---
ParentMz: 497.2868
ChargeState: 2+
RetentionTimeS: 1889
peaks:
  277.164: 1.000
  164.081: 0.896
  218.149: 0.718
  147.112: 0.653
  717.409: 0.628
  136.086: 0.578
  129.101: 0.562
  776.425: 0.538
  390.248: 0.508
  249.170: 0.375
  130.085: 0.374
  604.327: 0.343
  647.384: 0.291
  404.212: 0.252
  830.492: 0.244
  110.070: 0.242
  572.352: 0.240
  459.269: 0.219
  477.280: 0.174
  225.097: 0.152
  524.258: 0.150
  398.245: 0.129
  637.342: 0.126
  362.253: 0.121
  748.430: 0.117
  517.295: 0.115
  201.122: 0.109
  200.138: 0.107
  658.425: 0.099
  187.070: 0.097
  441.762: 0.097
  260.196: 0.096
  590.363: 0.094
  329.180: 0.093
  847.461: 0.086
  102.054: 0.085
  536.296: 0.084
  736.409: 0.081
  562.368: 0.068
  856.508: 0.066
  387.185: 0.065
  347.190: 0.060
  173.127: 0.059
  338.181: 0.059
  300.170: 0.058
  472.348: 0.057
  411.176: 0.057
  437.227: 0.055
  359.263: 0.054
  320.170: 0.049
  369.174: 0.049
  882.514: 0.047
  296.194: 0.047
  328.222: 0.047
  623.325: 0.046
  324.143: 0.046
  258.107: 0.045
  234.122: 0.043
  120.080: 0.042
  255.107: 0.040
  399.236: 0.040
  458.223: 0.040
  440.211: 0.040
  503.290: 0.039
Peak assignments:
mz,ion
102.054,Imm-E
110.070,Imm-H
129.101,y1-H2O
130.085,y1-NH3
136.086,a1
147.112,y1
164.081,b1
187.070,int(GE)
200.138,y2-H2O
201.122,y2-NH3
218.149,y2
249.170,a2
258.107,int(GEA)
277.164,b2
329.180,y3-H2O
347.190,y3
362.253,a3
387.185,y4-NH3
390.248,b3
404.212,y4
459.269,b4-H2O
477.280,b4
517.295,y5
562.368,a5
572.352,b5-H2O
590.363,b5
604.327,y6
647.384,b6
717.409,y7
748.430,a7
776.425,b7
830.492,y8
847.461,b8
Call: (+26.02)-HLISIGEAK
Estimated probability: 90%
Error: -6.5 ppm
Share of listed intensity explained: 83%
Bonds covered: 8 of 8
Source protein: Heat shock protein Hsp90 (Fjoh_0260, A5FND0)
Residues: 45-53
Measured neutral mass: 992.559 Da
Residues the ladder does not order: none

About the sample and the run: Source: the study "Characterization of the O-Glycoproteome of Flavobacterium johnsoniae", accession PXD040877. Species sampled: Flavobacterium johnsoniae UW101. Sample details: strain: UW101; material: soluble fraction; extract: SDS-PAGE gel bands, trypsin digest. The proteins were cleaved with trypsin. Tandem mass spectra were obtained on Orbitrap Fusion Lumos.